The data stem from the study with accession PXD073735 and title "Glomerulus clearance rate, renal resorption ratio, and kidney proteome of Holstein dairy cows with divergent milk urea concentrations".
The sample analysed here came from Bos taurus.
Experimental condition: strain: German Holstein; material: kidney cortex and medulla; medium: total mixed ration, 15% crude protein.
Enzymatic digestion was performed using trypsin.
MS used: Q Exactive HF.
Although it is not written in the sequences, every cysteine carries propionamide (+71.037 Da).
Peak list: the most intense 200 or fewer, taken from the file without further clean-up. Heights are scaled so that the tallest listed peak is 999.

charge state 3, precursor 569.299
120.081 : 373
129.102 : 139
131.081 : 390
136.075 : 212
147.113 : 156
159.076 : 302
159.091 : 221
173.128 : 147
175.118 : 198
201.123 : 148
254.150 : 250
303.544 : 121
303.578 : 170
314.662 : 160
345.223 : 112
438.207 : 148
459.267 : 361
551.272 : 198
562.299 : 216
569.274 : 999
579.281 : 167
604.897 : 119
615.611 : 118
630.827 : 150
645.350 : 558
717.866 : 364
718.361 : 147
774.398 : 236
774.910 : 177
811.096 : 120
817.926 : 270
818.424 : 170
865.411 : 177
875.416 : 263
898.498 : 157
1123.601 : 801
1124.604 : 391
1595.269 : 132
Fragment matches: 175.118 y1 +R, 345.223 y3 +LG, 459.267 y4 +N, 645.350 y5 +W, 898.498 y8 +GPV, 1123.601 y11 +PGA, 562.299 y11²⁺, 630.827 y12²⁺ +H, 717.866 y14²⁺ +SS, 774.398 y15²⁺ +L, 817.926 y16²⁺ +S, 159.076 b2 +AS, 865.411 b10, 314.662 y5-NH3²⁺, 254.150 b3-H2O, 131.081 a2, 173.128 int(SL-CO), 201.123 int(SL), 159.091 W immonium, 718.361 y14²⁺ 13C, 818.424 y16²⁺ 13C, 1124.604 y11 13C
Proposed peptide: ASLSSHPGAGPVWNLGR
Confidence: 0.99
Lower-ranked matches: none close
Elemental formula: C75H116N24O22
Theoretical neutral mass: 1704.8696 Da
Intensity explained: 62%
Backbone bonds with an ion: 11 of 16
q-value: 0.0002
Taxon: Bos taurus
Neutral mass: 1704.875 Da
Cleavage: one end was not made by the enzyme